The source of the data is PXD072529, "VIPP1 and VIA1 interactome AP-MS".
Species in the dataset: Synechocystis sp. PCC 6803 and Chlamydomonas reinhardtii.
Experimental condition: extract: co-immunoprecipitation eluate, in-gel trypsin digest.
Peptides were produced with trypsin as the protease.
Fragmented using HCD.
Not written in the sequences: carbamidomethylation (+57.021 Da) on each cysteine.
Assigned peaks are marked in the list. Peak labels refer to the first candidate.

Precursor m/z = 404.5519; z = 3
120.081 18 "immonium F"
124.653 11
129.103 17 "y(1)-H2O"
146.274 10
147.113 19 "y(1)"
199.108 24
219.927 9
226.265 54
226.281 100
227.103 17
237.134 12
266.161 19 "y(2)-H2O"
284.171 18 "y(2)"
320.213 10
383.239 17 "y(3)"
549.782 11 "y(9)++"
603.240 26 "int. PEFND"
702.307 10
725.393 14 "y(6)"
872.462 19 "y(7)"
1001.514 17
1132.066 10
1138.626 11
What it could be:
#1 IPEFNDLVHK (99%)
Formula: C56H86N14O16
Monoisotopic mass: 1210.6346 Da
Precursor mass error: -0.6 ppm
Bonds covered: 6 of 9
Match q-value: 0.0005
Protein: glutamate synthase (NADH) (CHLRE_13g592200v5, A0A2K3D151)
Observed mass: 1210.634 Da